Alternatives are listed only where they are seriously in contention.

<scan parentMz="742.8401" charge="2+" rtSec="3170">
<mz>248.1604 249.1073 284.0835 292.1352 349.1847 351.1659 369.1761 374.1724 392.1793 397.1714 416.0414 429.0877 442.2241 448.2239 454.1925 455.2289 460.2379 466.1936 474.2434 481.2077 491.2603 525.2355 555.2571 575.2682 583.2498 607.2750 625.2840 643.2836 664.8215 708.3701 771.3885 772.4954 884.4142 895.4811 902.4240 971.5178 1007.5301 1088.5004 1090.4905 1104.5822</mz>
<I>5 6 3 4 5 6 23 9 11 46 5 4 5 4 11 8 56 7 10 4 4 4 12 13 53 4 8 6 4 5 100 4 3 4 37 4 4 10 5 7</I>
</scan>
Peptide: EN[-17.0265]GLWMPVDPDTK
How sure: 70%
Measured neutral mass: 1483.666 Da
Ion assignments:
248.1604,y2
284.0835,b3
369.1761,a4
397.1714,b4
442.2241,y4-18
460.2379,y4
555.2571,a5
575.2682,y5
583.2498,b5
625.2840,internal-PVDPDT
771.3885,y7
884.4142,y8-18
902.4240,y8
1088.5004,y9

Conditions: Source species: Arabidopsis thaliana. The sample: extract: IgG bead affinity purification, in-gel tryptic digest. Proteins were subjected to digestion with trypsin. Instrument = maXis.